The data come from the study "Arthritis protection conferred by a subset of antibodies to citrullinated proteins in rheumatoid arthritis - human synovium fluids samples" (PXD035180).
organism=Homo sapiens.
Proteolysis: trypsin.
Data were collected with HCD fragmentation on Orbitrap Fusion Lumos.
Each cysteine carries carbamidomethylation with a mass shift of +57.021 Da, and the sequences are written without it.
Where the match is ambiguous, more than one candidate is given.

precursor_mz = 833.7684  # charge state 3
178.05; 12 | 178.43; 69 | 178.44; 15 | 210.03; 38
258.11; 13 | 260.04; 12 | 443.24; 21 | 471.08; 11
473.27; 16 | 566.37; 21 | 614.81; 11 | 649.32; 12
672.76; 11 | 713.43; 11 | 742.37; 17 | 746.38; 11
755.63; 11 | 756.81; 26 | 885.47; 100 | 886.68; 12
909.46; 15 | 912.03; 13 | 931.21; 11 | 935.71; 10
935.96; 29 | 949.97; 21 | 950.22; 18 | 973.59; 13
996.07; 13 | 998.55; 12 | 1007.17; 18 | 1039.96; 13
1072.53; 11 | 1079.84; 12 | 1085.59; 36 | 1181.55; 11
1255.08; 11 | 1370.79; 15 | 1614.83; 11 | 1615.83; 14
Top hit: FSRNYQLYK[Formyl]SVSLPSLDPASAK
Reliability: 35%
Close rivals: FSRNYQLYKS[Formyl]VSLPSLDPASAK, probability 5%; other, probability 60%
Precursor neutral mass: 2498.283 Da
Peaks accounted for (first sequence): 443.24 y9 2+, 473.27 y5, 614.81 b9 2+, 649.32 b10-H2O 2+, 742.37 b12-H2O 2+, 885.47 y9, 909.46 b7, 998.55 y10, 1072.53 b8, 1085.59 y11, 1614.83 b13, 1615.83 b13 M+1